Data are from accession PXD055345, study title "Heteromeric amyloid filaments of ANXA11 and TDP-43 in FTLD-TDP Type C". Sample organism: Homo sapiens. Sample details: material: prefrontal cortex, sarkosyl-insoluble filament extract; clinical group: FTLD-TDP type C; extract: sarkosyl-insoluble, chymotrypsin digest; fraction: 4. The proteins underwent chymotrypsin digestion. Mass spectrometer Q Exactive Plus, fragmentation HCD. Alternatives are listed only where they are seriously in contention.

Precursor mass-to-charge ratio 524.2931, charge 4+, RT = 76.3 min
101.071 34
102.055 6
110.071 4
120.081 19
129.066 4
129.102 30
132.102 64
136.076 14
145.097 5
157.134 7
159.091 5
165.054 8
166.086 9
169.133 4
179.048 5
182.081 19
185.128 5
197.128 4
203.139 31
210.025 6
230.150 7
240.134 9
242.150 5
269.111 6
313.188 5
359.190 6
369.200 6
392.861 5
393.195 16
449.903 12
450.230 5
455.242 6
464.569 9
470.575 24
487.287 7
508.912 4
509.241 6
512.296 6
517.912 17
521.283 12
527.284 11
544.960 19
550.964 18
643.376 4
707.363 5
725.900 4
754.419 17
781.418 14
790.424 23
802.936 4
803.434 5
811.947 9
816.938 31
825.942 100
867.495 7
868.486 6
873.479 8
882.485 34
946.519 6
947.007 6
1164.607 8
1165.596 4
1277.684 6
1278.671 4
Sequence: EKTKPVTGNLRPEEALQAL (90%)
Mods: none
Elemental formula: C91H156N26O30
Error: -2.3 ppm
Bonds covered: 8 of 18
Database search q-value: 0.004
Protein match: Cytoplasmic dynein 1 heavy chain 1 (DYNC1H1, Q14204)
Protein's organism: Homo sapiens
Neutral mass: 2093.143 Da
Stretches of unproven order: E1-T3, P5-E13
Peak labels: 101.071 -> immonium Q; 102.055 -> a1+; 132.102 -> y1+; 169.133 -> PV-CO internal; 185.128 -> y2-H2O+; 197.128 -> PV internal; 203.139 -> y2+; 230.150 -> a2+; 240.134 -> b2-H2O+; 242.150 -> LQ internal; 313.188 -> y3-H2O+; 359.190 -> b3+; 487.287 -> b4+; 527.284 -> b14+++; 550.964 -> b15+++; 725.900 -> b13++; 781.418 -> b14-H2O++; 790.424 -> b14++; 816.938 -> b15-H2O++; 825.942 -> b15++; 868.486 -> y16++; 873.479 -> b16-H2O++; 882.485 -> b16++; 946.519 -> b17++